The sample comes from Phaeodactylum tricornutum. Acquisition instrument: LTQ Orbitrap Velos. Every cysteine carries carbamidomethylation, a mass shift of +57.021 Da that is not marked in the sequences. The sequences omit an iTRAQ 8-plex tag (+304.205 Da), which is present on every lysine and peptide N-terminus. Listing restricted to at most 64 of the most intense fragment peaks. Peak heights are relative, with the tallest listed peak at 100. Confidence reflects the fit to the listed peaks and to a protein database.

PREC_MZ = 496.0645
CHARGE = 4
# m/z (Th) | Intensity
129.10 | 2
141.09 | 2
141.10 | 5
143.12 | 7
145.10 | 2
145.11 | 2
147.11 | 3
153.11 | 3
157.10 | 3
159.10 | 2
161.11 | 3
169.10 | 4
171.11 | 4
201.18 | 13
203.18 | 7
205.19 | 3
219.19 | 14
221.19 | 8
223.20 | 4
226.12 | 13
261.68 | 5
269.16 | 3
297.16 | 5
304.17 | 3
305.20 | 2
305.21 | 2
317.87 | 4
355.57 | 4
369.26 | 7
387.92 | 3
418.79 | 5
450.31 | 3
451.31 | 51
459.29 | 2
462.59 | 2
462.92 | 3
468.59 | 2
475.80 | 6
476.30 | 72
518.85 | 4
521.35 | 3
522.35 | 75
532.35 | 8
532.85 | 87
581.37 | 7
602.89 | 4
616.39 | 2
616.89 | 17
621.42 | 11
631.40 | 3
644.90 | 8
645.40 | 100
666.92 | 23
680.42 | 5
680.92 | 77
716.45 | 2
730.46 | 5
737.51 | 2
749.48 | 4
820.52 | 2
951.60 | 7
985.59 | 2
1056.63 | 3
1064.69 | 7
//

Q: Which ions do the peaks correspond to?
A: 451.31 (y(1) +K) | 522.35 (y(2) +A) | 261.68 (y(2)(2+)) | 621.42 (y(3) +V) | 749.48 (y(5) +GA) | 820.52 (y(6) +A) | 459.29 (y(7)(2+) +P) | 737.51 (b(1) +K) | 369.26 (b(1)(2+)) | 418.79 (b(2)(2+) +V) | 951.60 (b(3) +D) | 476.30 (b(3)(2+)) | 581.37 (b(5)(2+) +P(ox)P) | 616.89 (b(6)(2+) +A) | 645.40 (b(7)(2+) +G) | 680.92 (b(8)(2+) +A) | 730.46 (b(9)(2+) +V) | 141.10 (internal PA-CO) | 143.12 (internal AV-CO) | 169.10 (internal PA) | 171.11 (internal AV) | 226.12 (internal PAG) | 297.16 (internal PAGA) | 305.21 (whole tag)

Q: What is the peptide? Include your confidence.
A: {"KVDP(ox)PAGAVAK": "95%", "KVDPP(ox)AGAVAK": "5%"}
These differ only in where the modification sits.

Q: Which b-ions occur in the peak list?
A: b1, b2, b3, b5, b6, b7, b8 and b9.

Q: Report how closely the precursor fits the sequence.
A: Calculated m/z: 496.0607; error: +7.7 ppm.

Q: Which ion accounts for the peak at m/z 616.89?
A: Identity of m/z 616.89: b(6)(2+) - the first 6 residues (KVDPPA), charge 2+.